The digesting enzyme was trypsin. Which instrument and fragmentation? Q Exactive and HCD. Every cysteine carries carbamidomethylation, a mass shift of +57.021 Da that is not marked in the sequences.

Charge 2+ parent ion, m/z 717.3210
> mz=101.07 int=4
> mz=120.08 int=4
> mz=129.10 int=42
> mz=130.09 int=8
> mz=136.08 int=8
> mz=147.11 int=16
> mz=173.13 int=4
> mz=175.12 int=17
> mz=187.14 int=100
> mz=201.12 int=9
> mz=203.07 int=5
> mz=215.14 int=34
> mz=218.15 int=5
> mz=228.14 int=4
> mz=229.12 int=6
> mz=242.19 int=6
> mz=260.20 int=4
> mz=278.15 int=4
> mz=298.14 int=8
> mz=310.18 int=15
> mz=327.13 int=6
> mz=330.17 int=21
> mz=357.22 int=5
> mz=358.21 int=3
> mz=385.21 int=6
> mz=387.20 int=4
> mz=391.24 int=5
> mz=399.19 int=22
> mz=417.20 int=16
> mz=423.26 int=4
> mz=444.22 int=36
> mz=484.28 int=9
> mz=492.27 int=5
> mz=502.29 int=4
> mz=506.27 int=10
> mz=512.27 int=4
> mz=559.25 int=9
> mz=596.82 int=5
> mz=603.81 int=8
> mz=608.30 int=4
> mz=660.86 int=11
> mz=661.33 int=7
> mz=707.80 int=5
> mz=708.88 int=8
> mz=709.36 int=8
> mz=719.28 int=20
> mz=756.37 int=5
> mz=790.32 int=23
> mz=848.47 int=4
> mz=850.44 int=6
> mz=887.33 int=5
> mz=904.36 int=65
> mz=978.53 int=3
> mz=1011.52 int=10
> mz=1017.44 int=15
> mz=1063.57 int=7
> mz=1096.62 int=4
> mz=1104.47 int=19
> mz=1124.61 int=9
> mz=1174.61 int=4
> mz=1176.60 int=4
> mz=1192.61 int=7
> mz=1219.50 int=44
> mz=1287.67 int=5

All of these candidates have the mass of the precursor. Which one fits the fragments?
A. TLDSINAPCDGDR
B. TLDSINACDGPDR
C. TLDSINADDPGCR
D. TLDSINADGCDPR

The answer is B. Per candidate, the matched b and y ions number 10 for A, 13 for B, 10 for C and 11 for D.

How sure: 99%
Peak annotations: internal SI-CO 173.13, y1 175.12, a2 187.14, internal SI 201.12, internal DS 203.07, b2 215.14, internal IN 228.14, internal LD 229.12, b3 330.17, y3 387.20, b4-H2O 399.19, b4 417.20, y4 444.22, b5-H2O 512.27, y5 559.25, y6 719.28, y7 790.32, y8-NH3 887.33, y8 904.36, y9 1017.44, y10 1104.47, y11 1219.50